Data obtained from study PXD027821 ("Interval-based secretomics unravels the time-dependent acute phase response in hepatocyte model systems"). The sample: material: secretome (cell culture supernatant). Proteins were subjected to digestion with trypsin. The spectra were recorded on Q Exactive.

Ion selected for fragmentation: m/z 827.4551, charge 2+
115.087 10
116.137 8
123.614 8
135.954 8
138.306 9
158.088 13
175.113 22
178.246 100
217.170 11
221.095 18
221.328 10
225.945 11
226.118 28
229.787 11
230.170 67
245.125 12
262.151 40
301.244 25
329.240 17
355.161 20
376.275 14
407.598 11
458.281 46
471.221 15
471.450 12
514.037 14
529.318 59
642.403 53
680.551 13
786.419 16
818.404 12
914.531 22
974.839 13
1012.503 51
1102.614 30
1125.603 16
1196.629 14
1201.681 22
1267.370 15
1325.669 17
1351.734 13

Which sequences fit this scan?
[+229.1629]-VEALPEQVAPESR (99%)

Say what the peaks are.
- y2+, 262.151
- y7+, 786.419
- y9+, 1012.503
- y11+, 1196.629
- y12+, 1325.669
- b1+, 329.240
- b2+, 458.281
- b3+, 529.318
- b4+, 642.403
- y2-NH3+, 245.125
- y4-NH3+, 471.221
- a1+, 301.244
- PEQ internal, 355.161
- whole tag, 230.170

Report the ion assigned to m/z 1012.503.
Identity of m/z 1012.503: y9+ - the last 9 residues (PEQVAPESR), charge 1+.

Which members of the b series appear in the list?
b1, b2, b3 and b4.

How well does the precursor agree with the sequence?
The deviation from the calculated m/z of 827.4541 is +1.2 ppm.

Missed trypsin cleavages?
None present.